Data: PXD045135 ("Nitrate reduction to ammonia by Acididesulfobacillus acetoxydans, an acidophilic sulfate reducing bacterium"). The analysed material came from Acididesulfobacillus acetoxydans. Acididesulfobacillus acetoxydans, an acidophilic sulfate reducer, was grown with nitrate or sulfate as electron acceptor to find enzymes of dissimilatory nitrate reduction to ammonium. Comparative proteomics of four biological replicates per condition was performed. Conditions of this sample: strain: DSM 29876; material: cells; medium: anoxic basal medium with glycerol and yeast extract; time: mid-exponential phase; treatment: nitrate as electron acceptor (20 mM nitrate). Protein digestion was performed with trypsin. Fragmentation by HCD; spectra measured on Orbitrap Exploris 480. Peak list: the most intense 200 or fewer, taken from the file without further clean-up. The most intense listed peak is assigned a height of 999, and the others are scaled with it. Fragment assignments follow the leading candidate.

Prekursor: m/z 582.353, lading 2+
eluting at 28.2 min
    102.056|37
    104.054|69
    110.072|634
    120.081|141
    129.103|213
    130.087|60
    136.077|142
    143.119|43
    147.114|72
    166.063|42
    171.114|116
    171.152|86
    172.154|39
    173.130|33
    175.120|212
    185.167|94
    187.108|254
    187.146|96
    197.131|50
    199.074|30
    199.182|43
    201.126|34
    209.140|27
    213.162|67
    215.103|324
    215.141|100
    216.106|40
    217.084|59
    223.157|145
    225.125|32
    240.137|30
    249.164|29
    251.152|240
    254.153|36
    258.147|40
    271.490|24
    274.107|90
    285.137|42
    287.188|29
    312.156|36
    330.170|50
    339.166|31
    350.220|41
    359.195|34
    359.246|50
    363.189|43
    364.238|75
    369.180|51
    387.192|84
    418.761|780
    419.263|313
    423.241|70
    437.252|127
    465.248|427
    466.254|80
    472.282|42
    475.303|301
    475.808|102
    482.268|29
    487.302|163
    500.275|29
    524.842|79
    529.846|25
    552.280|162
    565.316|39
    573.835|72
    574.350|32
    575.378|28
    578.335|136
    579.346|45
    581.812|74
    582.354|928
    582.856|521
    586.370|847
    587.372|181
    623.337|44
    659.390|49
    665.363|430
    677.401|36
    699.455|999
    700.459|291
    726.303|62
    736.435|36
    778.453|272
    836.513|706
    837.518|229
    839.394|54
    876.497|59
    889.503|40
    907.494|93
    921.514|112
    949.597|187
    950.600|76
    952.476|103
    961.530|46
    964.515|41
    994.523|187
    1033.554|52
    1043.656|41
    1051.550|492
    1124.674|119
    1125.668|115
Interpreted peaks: {"175.12": "y1", "359.25": "y3", "487.30": "y4", "586.37": "y5", "699.46": "y6", "836.51": "y7", "418.76": "y7++", "949.60": "y8", "475.30": "y8++", "524.84": "y9++", "215.10": "b2", "465.25": "b4", "578.34": "b5", "677.40": "b6", "876.50": "b8", "659.39": "b6-H2O", "187.11": "a2", "437.25": "a4", "573.84": "prec-NH3++", "582.35": "prec++", "185.17": "int VL-CO", "213.16": "int VL", "223.16": "int LH-CO", "251.15": "int LH", "350.22": "int VLH", "364.24": "int LHI", "110.07": "imm. H", "216.11": "b2 isotope", "419.26": "y7++ isotope", "466.25": "b4 isotope", "475.81": "y8++ isotope", "582.86": "prec++ isotope", "587.37": "y5 isotope", "700.46": "y6 isotope", "837.52": "y7 isotope", "950.60": "y8 isotope"}
Candidates, best first:
#1 DVLHIVQAIR	99%
Modified residues: none | Chemical formula: C52H90N16O14 | Calculated mass: 1162.6822 Da | Measured neutral mass: 1162.691 Da | Order not shown by the fragments: none